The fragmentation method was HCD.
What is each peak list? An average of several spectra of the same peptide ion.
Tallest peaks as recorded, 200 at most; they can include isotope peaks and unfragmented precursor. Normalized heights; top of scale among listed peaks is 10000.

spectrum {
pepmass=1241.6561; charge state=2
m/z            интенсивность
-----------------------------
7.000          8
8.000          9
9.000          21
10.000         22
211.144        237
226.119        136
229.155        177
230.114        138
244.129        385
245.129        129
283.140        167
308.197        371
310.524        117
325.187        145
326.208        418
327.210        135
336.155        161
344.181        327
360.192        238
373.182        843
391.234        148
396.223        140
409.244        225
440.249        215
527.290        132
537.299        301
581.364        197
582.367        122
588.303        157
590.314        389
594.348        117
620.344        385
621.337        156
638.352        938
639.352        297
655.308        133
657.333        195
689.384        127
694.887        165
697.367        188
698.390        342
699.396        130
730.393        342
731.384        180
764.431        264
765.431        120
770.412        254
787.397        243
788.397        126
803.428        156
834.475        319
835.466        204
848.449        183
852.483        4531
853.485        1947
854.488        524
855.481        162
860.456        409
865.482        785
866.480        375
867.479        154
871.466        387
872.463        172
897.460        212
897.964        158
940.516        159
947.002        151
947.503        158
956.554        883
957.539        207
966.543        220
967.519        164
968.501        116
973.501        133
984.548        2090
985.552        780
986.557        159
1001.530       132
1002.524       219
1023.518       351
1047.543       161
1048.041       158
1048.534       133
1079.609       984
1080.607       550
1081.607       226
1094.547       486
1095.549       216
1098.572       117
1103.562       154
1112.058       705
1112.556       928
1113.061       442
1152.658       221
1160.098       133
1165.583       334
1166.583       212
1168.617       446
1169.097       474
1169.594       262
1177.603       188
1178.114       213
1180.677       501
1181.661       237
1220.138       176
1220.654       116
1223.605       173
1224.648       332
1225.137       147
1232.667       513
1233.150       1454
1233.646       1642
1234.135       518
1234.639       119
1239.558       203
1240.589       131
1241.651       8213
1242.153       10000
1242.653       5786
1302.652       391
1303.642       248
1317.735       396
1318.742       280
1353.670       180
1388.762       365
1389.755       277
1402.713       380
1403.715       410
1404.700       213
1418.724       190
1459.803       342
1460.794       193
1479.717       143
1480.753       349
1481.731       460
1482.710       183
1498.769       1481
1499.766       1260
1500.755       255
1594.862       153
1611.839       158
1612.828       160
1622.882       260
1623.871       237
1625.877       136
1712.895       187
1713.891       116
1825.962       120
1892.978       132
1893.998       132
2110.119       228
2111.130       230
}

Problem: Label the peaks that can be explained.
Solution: 590.314: y5 | 689.384: y6 +V | 803.428: y7 +N | 860.456: y8 +G | 1023.518: y9 +Y | 1094.547: y10 +A | 1165.583: y11 +A | 1302.652: y12 +H | 1498.769: y14 +PV | 1611.839: y15 +I | 1712.895: y16 +T | 1825.962: y17 +L | 2110.119: y20 +NGL | 373.182: b3 +RTD | 657.333: b6 +NGL | 770.412: b7 +L | 871.466: b8 +T | 984.548: b9 +I | 1180.677: b11 +PV | 1317.735: b12 +H | 1388.762: b13 +A | 694.887: b13++ | 1459.803: b14 +A | 730.393: b14++ | 1622.882: b15 +Y | 897.460: b17++ +GN | 1892.978: b18 +V | 947.002: b18++ | 1047.543: b20++ +SN | 1112.058: b21++ +E | 1168.617: b22++ +I | 1480.753: y14-H2O | 1481.731: y14-NH3 | 848.449: y16-NH3++ | 966.543: b9-H2O | 967.519: b9-NH3 | 1103.562: b21-NH3++ | 1160.098: b22-NH3++ | 956.554: a9 | 1594.862: a15 | 1232.667: precursor-H2O++ | 1233.150: precursor-NH3++ | 1241.651: precursor++ | 211.144: IP internal | 872.463: b8 isotope | 897.964: b17++ isotope | 947.503: b18++ isotope | 985.552: b9 isotope | 986.557: b9 2nd isotope | 1048.041: b20++ isotope | 1048.534: b20++ 2nd isotope | 1095.549: y10 isotope | 1112.556: b21++ isotope | 1113.061: b21++ 2nd isotope | 1166.583: y11 isotope | 1181.661: b11 isotope | 1233.646: precursor-NH3++ isotope | 1234.135: precursor-NH3++ 2nd isotope | 1234.639: precursor-NH3++ 3rd isotope | 1242.153: precursor++ isotope | 1242.653: precursor++ 2nd isotope | 1303.642: y12 isotope | 1318.742: b12 isotope | 1389.755: b13 isotope | 1460.794: b14 isotope | 1482.710: y14-NH3 isotope | 1499.766: y14 isotope | 1500.755: y14 2nd isotope | 1612.828: y15 isotope | 1623.871: b15 isotope | 1713.891: y16 isotope | 1893.998: b18 isotope | 2111.130: y20 isotope

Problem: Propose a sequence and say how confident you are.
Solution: RTDNGLLTIPVHAAYGNVSNEIK [near certain, 99%]

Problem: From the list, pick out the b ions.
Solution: b3, b6, b7, b8, b9, b11, b12, b13, b14, b15, b17, b18, b20, b21 and b22.

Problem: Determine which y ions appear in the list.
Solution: y5, y6, y7, y8, y9, y10, y11, y12, y14, y15, y16, y17 and y20.

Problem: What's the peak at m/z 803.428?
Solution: The identity of the m/z 803.428 peak is y7: the last 7 residues (NVSNEIK), charge 1+.